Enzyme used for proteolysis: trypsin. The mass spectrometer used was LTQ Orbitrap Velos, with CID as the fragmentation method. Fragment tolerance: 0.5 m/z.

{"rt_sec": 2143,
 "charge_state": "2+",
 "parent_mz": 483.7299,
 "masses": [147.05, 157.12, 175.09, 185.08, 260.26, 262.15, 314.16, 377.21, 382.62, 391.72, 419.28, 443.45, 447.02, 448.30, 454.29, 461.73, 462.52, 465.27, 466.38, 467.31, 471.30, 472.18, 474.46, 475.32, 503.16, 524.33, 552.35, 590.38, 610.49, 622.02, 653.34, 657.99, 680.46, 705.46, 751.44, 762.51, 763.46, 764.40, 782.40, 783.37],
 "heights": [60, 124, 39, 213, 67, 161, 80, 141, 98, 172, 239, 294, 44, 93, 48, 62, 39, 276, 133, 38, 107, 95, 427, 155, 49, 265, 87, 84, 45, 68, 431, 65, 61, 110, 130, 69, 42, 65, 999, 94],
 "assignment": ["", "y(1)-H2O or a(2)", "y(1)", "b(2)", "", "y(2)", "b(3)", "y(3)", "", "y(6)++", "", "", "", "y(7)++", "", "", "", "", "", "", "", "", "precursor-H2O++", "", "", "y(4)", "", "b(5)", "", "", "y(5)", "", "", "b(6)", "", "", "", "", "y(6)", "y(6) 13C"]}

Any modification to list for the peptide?
No modification to report.

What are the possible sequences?
1) ALEEFDSR 99%

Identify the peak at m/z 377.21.
Ion: y(3). m/z: 377.21. Corresponds to the last 3 residues (DSR), charge 1+.

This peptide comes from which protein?
Phosphopentomutase (deoB, Q18B86), residues 299 to 306.

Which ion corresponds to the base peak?
The peak at m/z 782.40 comes from y(6), that is, the last 6 residues (EEFDSR), charge 1+.

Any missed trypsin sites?
Missed cleavages: none.